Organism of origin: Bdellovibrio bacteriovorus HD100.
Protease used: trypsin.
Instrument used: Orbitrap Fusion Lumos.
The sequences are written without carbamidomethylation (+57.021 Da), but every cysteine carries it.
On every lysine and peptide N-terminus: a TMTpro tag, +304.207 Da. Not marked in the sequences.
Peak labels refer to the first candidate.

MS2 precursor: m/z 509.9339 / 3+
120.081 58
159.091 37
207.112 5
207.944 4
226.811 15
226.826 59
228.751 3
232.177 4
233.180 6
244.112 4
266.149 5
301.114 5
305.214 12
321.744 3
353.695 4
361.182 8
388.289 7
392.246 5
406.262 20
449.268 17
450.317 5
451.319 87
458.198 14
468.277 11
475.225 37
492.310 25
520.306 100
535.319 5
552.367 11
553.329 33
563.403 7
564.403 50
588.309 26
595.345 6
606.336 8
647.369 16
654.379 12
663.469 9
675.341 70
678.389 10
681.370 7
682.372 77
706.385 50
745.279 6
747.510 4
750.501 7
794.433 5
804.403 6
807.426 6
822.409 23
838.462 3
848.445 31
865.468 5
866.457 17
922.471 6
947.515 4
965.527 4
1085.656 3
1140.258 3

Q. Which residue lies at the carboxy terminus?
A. Arginine [R].

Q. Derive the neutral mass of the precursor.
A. 1526.780 Da, the result of (m/z minus 1.00728) times 3.

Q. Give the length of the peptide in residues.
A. 11 residues long.

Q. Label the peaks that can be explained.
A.
| m/z | ion |
|---|---|
| 520.306 | b3 |
| 675.341 | y6 |
| 120.081 | imm(F) |
| 706.385 | b4 |
| 159.091 | imm(W) |
| 475.225 | y4 |
| 588.309 | y5 |
| 492.310 | a3 |
| 822.409 | y7 |
| 449.268 | b2 |
| 458.198 | y4-NH3 |
| 305.214 | tag ion |
| 678.389 | a4 |
| 361.182 | y3 |
| 804.403 | y7-H2O |
| 922.471 | b6-H2O |
| 301.114 | internal NGE |
| 392.246 | b1 |

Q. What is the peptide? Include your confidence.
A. SGAWFSINGER
ID confidence: 99%
Lower-ranked matches: none

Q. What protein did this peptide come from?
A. Protein RecA (recA, P62212), residues 297 to 307.

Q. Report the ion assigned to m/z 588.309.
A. m/z 588.309, ion y5, the last 5 residues (INGER), charge 1+.

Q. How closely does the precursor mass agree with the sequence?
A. By calculation the m/z is 509.9340, which means an error of -0.2 ppm.